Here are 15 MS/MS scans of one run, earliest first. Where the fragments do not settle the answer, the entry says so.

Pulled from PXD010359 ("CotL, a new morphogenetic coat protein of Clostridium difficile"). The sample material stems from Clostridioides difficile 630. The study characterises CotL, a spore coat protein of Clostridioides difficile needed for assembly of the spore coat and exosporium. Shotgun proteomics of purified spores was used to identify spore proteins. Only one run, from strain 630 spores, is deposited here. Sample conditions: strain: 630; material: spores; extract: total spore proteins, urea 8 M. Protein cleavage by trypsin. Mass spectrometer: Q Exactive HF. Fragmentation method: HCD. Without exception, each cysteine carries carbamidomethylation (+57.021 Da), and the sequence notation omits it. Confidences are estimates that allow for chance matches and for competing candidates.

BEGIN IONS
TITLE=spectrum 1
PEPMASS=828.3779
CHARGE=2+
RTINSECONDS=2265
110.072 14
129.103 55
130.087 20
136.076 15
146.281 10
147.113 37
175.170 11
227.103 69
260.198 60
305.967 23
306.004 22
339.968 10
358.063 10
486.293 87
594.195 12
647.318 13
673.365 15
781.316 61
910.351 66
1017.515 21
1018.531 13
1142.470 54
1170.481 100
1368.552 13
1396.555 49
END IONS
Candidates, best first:
1. RN(+0.98)GYSSDEPYPEIK (prob. 80%)
Annotation:
- y1-H2O, 129.10
- y1-NH3, 130.09
- immonium Y, 136.08
- y1, 147.11
- int EP, 227.10
- y2, 260.20
- y4, 486.29
- b7, 781.32
- b8, 910.35
- a10, 1142.47
- b10, 1170.48
- b12, 1396.56

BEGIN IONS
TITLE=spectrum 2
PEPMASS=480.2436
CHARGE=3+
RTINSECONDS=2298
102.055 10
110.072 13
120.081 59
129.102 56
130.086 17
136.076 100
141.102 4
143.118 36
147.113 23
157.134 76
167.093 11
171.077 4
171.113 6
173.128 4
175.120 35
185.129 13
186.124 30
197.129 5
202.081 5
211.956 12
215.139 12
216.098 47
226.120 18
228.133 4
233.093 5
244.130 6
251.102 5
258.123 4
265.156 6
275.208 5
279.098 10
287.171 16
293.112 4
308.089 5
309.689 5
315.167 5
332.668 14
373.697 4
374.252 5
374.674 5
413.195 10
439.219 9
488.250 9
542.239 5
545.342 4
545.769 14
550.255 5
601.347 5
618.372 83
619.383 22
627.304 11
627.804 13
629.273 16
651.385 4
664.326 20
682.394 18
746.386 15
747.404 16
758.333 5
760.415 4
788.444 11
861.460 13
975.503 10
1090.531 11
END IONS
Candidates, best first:
1. ALYDNNEPFAKR at M+1 (prob. 99%)
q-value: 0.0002
Annotation:
- immonium E, 102.06
- immonium F, 120.08
- immonium Y, 136.08
- a2, 157.13
- y1, 175.12
- b2, 185.13
- int YD-CO, 251.10
- int YD, 279.10
- y5++, 309.69
- y3, 374.25
- y8++, 488.25
- y9++, 545.77
- y5-NH3, 601.35
- y5, 618.37
- y10++, 627.30
- y10++ M+1, 627.80
- y7, 861.46
- y8, 975.50
- y9, 1090.53

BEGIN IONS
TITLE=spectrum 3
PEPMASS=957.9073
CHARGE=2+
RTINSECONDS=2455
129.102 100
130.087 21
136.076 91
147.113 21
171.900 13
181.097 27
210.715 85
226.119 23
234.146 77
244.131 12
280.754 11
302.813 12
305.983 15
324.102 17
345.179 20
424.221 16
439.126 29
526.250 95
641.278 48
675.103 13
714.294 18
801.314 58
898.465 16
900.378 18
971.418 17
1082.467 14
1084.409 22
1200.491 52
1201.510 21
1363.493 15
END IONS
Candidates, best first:
1. YCDKFTQAVCDYESK at M+1 (prob. 95%)
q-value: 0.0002
Annotation:
- y1-H2O, 129.10
- y1-NH3, 130.09
- immonium Y, 136.08
- y1, 147.11
- y2, 234.15
- int DK, 244.13
- b2, 324.10
- y3-H2O, 345.18
- b3, 439.13
- y4, 526.25
- y5, 641.28
- b5, 714.29
- y6, 801.31
- y7, 900.38
- y8, 971.42

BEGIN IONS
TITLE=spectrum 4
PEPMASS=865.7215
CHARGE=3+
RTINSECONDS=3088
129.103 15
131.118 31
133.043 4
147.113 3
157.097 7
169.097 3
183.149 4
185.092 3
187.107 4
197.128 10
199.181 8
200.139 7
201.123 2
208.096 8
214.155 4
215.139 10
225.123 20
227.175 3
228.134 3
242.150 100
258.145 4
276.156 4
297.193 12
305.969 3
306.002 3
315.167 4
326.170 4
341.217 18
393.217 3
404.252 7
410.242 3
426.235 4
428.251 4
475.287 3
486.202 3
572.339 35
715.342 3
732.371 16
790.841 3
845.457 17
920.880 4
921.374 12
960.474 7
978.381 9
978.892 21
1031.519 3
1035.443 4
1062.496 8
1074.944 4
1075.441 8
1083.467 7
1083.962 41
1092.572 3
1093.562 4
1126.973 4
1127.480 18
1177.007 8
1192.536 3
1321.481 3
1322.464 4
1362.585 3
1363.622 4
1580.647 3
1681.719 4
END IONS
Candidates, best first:
1. IQVSPLDCTGCGN(+0.98)CADICPAKEK at M+1 (prob. 90%)
Annotation:
- y1-H2O, 129.10
- immonium C(cam), 133.04
- y1, 147.11
- int SP-CO, 157.10
- int PA, 169.10
- int SP, 185.09
- int VS, 187.11
- int AK, 200.14
- a2, 214.16
- b2-NH3, 225.12
- int QV, 228.13
- b2, 242.15
- y2-H2O, 258.15
- y2, 276.16
- int PAK, 297.19
- int QVS, 315.17
- int PLD, 326.17
- b3, 341.22
- y3, 404.25
- b4-H2O, 410.24
- int PAKE, 426.24
- b4, 428.25
- y4, 475.29
- int PLDC, 486.20
- y5, 572.34
- y6-NH3, 715.34
- y6, 732.37
- y14++, 790.84
- y7, 845.46
- y16++, 921.37
- y8, 960.47
- y17++, 978.89
- y9, 1031.52
- y18++, 1035.44
- y19-H2O++, 1074.94
- y19-NH3++, 1075.44
- y19++, 1083.96
- y20++, 1127.48
- y21++, 1177.01
- y12, 1363.62
- y14, 1580.65
- y15, 1681.72

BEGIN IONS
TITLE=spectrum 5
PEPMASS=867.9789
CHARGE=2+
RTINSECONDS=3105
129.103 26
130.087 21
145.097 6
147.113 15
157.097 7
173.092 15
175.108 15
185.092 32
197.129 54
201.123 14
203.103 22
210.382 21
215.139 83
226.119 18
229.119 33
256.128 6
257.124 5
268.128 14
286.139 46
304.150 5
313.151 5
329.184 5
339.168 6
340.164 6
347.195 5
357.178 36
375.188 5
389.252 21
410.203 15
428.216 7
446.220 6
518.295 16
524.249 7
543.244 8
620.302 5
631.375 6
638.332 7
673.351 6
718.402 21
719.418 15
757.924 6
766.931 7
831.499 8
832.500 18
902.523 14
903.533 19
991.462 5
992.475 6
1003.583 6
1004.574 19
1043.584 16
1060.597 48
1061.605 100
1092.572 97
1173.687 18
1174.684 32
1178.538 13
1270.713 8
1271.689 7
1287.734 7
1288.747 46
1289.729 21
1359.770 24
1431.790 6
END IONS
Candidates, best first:
1. TTTAANLGTALSLENKK at M+2 (prob. 99%)
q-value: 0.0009
Annotation:
- y1-H2O, 129.10
- y1-NH3, 130.09
- y1, 147.11
- a2, 175.11
- b2-H2O, 185.09
- b2, 203.10
- int AAN, 257.12
- b3-H2O, 286.14
- b3, 304.15
- a4, 347.20
- b4-H2O, 357.18
- b4, 375.19
- y3, 389.25
- b5-H2O, 428.22
- b5, 446.22
- y4, 518.30
- b6-NH3, 543.24
- y5, 631.38
- b7, 673.35
- y6, 718.40
- y7, 831.50
- y7 M+1, 832.50
- y8, 902.52
- y8 M+1, 903.53
- y9, 1003.58
- y10-NH3, 1043.58
- y10, 1060.60
- y10 M+1, 1061.61
- y11, 1173.69
- y11 M+1, 1174.68
- y12-NH3, 1270.71
- y12, 1287.73
- y12 M+1, 1288.75

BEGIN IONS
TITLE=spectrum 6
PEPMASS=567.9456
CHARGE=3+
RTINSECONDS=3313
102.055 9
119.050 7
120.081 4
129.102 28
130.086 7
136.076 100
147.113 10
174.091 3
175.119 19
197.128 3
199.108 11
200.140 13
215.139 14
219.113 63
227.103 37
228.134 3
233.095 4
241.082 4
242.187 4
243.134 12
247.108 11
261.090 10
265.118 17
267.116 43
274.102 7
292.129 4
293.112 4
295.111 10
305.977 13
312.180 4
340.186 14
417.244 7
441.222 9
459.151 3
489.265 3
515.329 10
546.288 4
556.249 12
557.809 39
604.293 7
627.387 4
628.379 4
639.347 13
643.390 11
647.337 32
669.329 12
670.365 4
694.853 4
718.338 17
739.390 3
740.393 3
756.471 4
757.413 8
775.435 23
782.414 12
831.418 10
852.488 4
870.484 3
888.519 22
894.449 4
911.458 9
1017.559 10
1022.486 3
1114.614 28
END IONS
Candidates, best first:
1. YMEYPEIKTEIER at M+1 (prob. 99%)
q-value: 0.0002
Annotation:
- immonium E, 102.06
- immonium Y, 136.08
- y1, 175.12
- int PE-CO, 199.11
- int EI-CO, 215.14
- int PE, 227.10
- int ME-CO, 233.10
- int IK, 242.19
- int EI, 243.13
- int ME, 261.09
- int EY-CO, 265.12
- a2, 267.12
- int EY, 293.11
- b2, 295.11
- int PEI, 340.19
- y3, 417.24
- y4, 546.29
- y9++, 557.81
- y10++, 639.35
- y5, 647.34
- y11-H2O++, 694.85
- y6-H2O, 757.41
- y6, 775.44
- y7, 888.52
- y8, 1017.56
- y9, 1114.61

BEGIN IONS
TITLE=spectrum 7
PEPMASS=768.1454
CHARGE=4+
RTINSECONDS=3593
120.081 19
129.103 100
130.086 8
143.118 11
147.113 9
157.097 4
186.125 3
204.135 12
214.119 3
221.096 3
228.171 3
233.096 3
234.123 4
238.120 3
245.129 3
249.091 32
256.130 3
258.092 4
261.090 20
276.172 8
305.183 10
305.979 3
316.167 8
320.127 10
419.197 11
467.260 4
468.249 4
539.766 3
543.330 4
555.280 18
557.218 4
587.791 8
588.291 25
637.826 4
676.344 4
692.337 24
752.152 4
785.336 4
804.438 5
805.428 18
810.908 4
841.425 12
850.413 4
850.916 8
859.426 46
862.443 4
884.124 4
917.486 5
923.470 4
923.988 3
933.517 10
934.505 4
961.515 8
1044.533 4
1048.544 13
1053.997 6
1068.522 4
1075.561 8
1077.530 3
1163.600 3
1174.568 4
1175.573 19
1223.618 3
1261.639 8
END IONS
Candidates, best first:
1. M(+15.99)TAVKPFAVNFKPSNEEIDKLHSYTGK at M+2 (prob. 80%)
2. M(+15.99)TAVKPFAVN(+0.98)FKPSNEEIDKLHSYTGK at M+1 (prob. 20%)
Annotation, assuming the first:
- immonium F, 120.08
- y1-H2O, 129.10
- y1-NH3, 130.09
- y1, 147.11
- y2-H2O, 186.13
- y2, 204.14
- int VN, 214.12
- a2, 221.10
- int VK, 228.17
- int PF, 245.13
- b2, 249.09
- b3-CH4SO, 256.13
- int FK, 276.17
- y3, 305.18
- int PFA, 316.17
- b3, 320.13
- b4, 419.20
- y8++, 467.26
- y4, 468.25
- y5, 555.28
- int PSNEE, 557.22
- int PFAVNF, 676.34
- y6, 692.34
- y7, 805.43
- y14++, 810.91
- y15-H2O++, 850.41
- y15-NH3++, 850.92
- y15++, 859.43
- b8, 862.44
- y16++, 923.47
- y8, 933.52
- b9, 961.52
- y9, 1048.54
- b10, 1075.56

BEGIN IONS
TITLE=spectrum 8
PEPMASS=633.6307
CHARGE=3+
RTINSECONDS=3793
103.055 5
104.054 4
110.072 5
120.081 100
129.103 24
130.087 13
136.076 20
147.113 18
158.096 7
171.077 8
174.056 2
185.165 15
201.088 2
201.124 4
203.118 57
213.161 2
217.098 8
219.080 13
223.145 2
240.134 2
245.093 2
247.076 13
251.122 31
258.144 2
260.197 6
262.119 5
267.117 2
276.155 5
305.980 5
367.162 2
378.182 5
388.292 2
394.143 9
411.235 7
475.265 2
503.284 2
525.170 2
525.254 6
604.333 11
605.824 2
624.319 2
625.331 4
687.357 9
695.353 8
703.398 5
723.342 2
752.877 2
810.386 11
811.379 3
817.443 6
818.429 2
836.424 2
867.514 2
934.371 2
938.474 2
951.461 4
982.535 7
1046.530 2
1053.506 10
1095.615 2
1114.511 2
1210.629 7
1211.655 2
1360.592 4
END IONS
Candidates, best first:
1. FNFCHNNFNVTNLEK at M+1 (prob. 98%)
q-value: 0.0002
Annotation:
- immonium H, 110.07
- immonium F, 120.08
- y1-H2O, 129.10
- y1-NH3, 130.09
- y1, 147.11
- b2-NH3, 245.09
- y2-H2O, 258.14
- b2, 262.12
- y2, 276.16
- y4, 503.28
- y5, 604.33
- y6, 703.40
- y7, 817.44
- b7, 934.37

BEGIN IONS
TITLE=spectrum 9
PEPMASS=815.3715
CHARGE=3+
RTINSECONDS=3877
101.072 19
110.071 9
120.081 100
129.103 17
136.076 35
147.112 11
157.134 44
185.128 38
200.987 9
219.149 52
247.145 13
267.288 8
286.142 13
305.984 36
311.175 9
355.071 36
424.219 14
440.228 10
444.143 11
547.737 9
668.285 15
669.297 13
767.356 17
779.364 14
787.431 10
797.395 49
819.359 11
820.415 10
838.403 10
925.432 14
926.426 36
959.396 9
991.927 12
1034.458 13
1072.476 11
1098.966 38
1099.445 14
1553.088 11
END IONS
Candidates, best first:
1. LAQTLDGHN(+0.98)CLFM(+15.99)SAVEDNYK at M+1 (prob. 45%)
2. LAQTLDGHNCLFM(+15.99)SAVEDNYK at M+2 (prob. 30%)
3. LAQ(+0.98)TLDGHNCLFM(+15.99)SAVEDNYK at M+1 (prob. 15%)
Annotation, assuming the first:
- immonium Q, 101.07
- immonium H, 110.07
- immonium F, 120.08
- y1-H2O, 129.10
- immonium Y, 136.08
- y1, 147.11
- a2, 157.13
- b2, 185.13
- int LDG, 286.14
- y3, 424.22
- b10-NH3++, 547.74
- y5, 668.29
- y6, 767.36
- y7, 838.40
- y8, 925.43
- y9, 1072.48

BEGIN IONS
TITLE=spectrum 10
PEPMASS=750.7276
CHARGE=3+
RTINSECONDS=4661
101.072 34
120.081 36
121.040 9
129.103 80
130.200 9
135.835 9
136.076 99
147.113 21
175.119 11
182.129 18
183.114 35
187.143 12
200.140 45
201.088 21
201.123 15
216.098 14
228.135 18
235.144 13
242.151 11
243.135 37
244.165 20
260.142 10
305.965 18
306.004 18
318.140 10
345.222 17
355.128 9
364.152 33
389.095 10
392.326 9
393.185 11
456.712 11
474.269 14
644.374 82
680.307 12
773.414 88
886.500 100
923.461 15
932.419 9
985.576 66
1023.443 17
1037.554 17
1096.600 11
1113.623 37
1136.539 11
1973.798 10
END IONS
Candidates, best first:
1. MKQEYGASQIQVLEGLEAVR at M+1 (prob. 99%)
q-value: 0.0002
Annotation:
- immonium Q, 101.07
- immonium Y, 136.08
- y1, 175.12
- int QV-CO, 200.14
- int EA, 201.09
- int SQ, 216.10
- int QV, 228.14
- int QI, 242.15
- int LE, 243.14
- b2, 260.14
- y3, 345.22
- y4, 474.27
- y6, 644.37
- b5, 680.31
- y7, 773.41
- y8, 886.50
- y9, 985.58
- b9, 1023.44
- y10-NH3, 1096.60
- y10, 1113.62
- b10, 1136.54

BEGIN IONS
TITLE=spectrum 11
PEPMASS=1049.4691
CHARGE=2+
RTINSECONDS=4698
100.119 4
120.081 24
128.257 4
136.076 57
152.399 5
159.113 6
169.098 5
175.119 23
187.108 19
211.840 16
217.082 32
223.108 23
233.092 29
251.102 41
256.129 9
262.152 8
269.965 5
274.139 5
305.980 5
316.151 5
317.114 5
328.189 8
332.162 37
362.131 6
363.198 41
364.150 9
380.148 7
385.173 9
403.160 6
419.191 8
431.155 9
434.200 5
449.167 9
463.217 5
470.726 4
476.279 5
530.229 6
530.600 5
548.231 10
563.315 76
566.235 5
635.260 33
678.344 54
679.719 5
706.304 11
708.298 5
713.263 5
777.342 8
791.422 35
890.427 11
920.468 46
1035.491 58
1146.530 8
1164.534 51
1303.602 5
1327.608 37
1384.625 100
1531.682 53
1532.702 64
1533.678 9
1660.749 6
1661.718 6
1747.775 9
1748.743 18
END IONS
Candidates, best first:
1. YSVSEFGYEDEIDSITSR at M+1 (prob. 99%)
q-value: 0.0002
Annotation:
- immonium F, 120.08
- immonium Y, 136.08
- int SV-CO, 159.11
- int SV-H2O, 169.10
- y1, 175.12
- int SV, 187.11
- int SE, 217.08
- a2, 223.11
- b2-H2O, 233.09
- b2, 251.10
- int SVS-H2O, 256.13
- y2, 262.15
- int SVS, 274.14
- int VSE, 316.15
- b3-H2O, 332.16
- y3, 363.20
- int SEF, 364.15
- b4-H2O, 419.19
- int VSEF, 463.22
- y4, 476.28
- b5-H2O, 548.23
- y5, 563.32
- b5, 566.24
- y6, 678.34
- y7, 791.42
- y8, 920.47
- y9, 1035.49
- y10-H2O, 1146.53
- y10, 1164.53
- y11, 1327.61
- y12, 1384.63
- y13, 1531.68
- y14, 1660.75
- y15, 1747.78

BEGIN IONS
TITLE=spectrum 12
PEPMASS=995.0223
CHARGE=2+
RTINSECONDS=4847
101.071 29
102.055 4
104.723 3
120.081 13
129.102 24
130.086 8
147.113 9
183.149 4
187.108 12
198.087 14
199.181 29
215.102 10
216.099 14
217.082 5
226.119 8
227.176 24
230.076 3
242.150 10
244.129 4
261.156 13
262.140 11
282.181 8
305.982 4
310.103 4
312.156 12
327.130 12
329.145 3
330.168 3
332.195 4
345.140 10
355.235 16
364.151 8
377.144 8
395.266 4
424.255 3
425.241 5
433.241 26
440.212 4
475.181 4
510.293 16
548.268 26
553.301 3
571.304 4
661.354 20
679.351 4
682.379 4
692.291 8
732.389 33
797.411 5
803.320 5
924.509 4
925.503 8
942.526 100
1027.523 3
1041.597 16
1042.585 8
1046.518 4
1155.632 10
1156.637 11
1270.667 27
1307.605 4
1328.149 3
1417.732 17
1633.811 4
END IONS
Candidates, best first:
1. LLQSEFN(+0.98)NVPIALDTANK at M+1 (prob. 60%)
2. LLQSEFNN(+0.98)VPIALDTANK at M+1 (prob. 30%)
Annotation, assuming the first:
- immonium Q, 101.07
- immonium E, 102.06
- immonium F, 120.08
- y1-H2O, 129.10
- y1-NH3, 130.09
- y1, 147.11
- int QS-H2O, 198.09
- a2, 199.18
- int QS, 216.10
- int SE, 217.08
- b2, 227.18
- int N(+0.98)N, 230.08
- int LQ, 242.15
- y2-NH3, 244.13
- y2, 261.16
- int PIA, 282.18
- int LDT-H2O, 312.16
- int QSE-H2O, 327.13
- int N(+0.98)NV, 329.15
- int LDT, 330.17
- y3, 332.20
- int QSE, 345.14
- b3, 355.24
- int SEF, 364.15
- int FN(+0.98)N, 377.14
- int PIAL, 395.27
- b4-H2O, 424.26
- b4-NH3, 425.24
- y4, 433.24
- int PIALD, 510.29
- y5, 548.27
- b5-H2O, 553.30
- b5, 571.30
- y6, 661.35
- y7, 732.39
- y9-H2O, 924.51
- y9-NH3, 925.50
- y9, 942.53
- y10, 1041.60
- b9, 1046.52
- y11, 1155.63
- y11 M+1, 1156.64
- y12, 1270.67
- y13, 1417.73
- y15, 1633.81

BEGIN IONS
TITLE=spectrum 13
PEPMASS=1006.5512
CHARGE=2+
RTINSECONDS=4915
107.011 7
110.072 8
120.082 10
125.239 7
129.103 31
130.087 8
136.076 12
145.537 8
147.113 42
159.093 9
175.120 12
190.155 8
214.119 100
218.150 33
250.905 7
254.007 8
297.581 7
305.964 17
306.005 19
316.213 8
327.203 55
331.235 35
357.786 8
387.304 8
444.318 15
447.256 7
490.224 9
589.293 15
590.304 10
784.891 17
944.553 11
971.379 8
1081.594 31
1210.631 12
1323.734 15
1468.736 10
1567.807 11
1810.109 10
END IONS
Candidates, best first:
1. VNLFDVIEHKQEDILAK at M+1 (prob. 99%)
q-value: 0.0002
Annotation:
- immonium H, 110.07
- immonium F, 120.08
- y1-H2O, 129.10
- y1-NH3, 130.09
- y1, 147.11
- b2, 214.12
- y2, 218.15
- b3, 327.20
- y3, 331.24
- y4, 444.32
- b5, 589.29
- y8, 944.55
- y9, 1081.59
- y10, 1210.63
- y11, 1323.73

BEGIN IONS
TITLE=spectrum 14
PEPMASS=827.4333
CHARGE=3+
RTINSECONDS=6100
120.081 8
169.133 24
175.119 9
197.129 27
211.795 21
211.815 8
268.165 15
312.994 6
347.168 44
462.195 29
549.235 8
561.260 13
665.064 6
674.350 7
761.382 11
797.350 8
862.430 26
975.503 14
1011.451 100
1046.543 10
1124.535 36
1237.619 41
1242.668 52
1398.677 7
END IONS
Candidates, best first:
1. NRYDTFVDILPVAITSIVN(+0.98)GDR at M+1 (prob. 90%)
Annotation:
- immonium F, 120.08
- int PV-CO, 169.13
- y1, 175.12
- int PV, 197.13
- int PVA, 268.17
- y3, 347.17
- y4, 462.20
- b4, 549.24
- y5, 561.26
- y6, 674.35
- y7, 761.38
- b6, 797.35
- y8, 862.43
- y9, 975.50
- b8, 1011.45
- y10, 1046.54
- b9, 1124.54
- b10, 1237.62
- y12, 1242.67

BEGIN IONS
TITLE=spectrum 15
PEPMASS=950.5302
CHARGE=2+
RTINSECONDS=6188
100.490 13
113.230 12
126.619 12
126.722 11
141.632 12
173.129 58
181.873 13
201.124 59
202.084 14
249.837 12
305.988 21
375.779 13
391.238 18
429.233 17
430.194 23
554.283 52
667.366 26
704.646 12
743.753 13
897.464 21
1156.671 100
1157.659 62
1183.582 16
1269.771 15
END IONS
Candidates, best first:
1. SIIDSNIPDDILIVMIK at M+1 (prob. 90%)
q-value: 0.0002
Annotation:
- a2, 173.13
- b2, 201.12
- int SN, 202.08
- y3, 391.24
- b4, 429.23
- int IDSN, 430.19
- int PDDIL, 554.28
- int PDDILI, 667.37
- y10, 1156.67
- b11, 1183.58
- y11, 1269.77